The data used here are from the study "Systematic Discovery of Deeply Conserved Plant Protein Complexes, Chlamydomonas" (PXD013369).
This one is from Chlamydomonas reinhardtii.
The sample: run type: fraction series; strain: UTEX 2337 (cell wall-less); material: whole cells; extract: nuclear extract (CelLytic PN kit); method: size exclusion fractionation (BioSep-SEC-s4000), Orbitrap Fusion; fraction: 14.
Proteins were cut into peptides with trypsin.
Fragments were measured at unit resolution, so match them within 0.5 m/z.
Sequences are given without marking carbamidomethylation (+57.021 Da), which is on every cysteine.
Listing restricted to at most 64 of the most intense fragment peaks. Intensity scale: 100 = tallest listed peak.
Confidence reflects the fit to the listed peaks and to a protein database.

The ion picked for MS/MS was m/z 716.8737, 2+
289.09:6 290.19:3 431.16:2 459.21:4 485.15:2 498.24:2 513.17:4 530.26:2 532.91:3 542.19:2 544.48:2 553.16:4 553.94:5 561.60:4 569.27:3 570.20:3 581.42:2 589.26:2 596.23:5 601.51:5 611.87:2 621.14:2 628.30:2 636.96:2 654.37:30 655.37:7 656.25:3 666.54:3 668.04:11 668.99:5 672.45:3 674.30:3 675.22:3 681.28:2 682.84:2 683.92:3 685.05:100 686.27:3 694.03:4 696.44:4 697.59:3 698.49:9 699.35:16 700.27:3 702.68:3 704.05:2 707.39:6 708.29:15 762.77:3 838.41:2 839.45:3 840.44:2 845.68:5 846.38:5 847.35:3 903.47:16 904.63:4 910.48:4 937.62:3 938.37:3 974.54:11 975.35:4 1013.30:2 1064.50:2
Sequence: ACNLAGKPVM[Oxidation]VTR
P(correct): 0.99
Modified residues: oxidation on M10 | Formula: C59H105N19O18S2 | Precursor mass error: +0.1 ppm | Protein's organism: Chlamydomonas reinhardtii | Residues whose order the peaks leave open: A1-L4, K7-R13
Peak identities:
- 431.16: a4
- 459.21: b4
- 513.17: b5-NH3
- 530.26: b5
- 569.27: b6-H2O
- 698.49: b7-NH3
- 846.38: y7
- 847.35: y7 isotope
- 903.47: y8
- 904.63: y8 isotope
- 974.54: y9
- 975.35: y9 isotope